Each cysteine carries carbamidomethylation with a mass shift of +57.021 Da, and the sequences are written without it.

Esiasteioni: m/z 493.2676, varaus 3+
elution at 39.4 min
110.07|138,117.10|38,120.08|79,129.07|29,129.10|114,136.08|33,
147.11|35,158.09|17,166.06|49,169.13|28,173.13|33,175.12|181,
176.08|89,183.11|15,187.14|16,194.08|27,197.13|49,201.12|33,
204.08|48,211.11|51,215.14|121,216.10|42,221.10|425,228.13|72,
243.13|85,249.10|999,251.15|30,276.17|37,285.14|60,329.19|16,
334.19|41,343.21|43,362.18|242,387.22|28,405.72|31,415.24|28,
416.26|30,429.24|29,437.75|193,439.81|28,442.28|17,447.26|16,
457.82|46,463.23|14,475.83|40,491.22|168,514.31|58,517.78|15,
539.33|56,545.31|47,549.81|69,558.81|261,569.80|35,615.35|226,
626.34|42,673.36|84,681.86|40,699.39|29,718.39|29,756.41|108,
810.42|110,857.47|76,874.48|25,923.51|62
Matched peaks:
y1 175.12
y2 276.17
y7²⁺ 387.22
y8 874.48
y8²⁺ 437.75
y10²⁺ 558.81
y11²⁺ 615.35
b2 249.10
b3 362.18
b4 491.22
y1-NH3 158.09
y3-NH3 415.24
y4-NH3 514.31
y6-NH3 699.39
y7-NH3 756.41
y8-NH3 857.47
y8-NH3²⁺ 429.24
y10-H2O²⁺ 549.81
a2 221.10
a3 334.19
a4 463.23
internal IT-CO 187.14
internal IT-H2O 197.13
internal IT 215.14
internal TGG 216.10
internal QV 228.13
internal LE 243.13
internal HL 251.15
internal ITGG 329.19
imm H 110.07
ID: (-17.03)-QHLEITGGQVRTR
Certainty: 0.99
Elemental formula: C62H104N22O20; Explained intensity: 71%; Organism: Homo sapiens; Precursor neutral mass: 1476.781 Da

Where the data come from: The sample is from Homo sapiens. The digesting enzyme was trypsin. Fragmentation mode: HCD.